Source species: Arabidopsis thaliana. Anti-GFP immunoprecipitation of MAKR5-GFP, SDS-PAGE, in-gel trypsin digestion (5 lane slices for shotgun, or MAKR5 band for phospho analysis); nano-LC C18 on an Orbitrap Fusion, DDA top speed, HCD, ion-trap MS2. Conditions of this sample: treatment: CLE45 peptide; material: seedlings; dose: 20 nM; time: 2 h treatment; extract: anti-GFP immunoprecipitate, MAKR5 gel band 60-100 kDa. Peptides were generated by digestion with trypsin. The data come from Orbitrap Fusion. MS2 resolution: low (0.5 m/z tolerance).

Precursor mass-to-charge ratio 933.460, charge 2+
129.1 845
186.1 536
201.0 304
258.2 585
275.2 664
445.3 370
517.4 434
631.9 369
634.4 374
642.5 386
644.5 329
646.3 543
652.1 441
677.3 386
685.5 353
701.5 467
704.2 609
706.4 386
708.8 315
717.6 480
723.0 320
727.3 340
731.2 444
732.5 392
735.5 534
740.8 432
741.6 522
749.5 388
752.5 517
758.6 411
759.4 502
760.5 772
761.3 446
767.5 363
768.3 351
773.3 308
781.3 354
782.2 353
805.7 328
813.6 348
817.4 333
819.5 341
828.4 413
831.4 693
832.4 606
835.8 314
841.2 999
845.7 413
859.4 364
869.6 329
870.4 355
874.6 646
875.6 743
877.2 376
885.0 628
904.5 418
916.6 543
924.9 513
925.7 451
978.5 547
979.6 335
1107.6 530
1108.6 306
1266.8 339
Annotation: 275.2 -> y2 +QK; 517.4 -> y4 +LE; 760.5 -> y6 +KD; 831.4 -> y7 +A; 978.5 -> y8 +F; 1107.6 -> y9 +E; 841.2 -> y14(2+); 186.1 -> b2 +GK; 646.3 -> b6; 759.4 -> b7 +I; 924.9 -> parent-18(2+); 761.3 -> y6+i; 979.6 -> y8+i; 1108.6 -> y9+i
Best match: GKTEDDIEFAKDLEQK
Chance of being right: 99%
Mods: none; Elemental formula: C80H128N20O31; Theoretical neutral mass: 1864.9054 Da; Intensity explained: 27%; Bonds covered: 8 of 15; Neutral mass: 1864.905 Da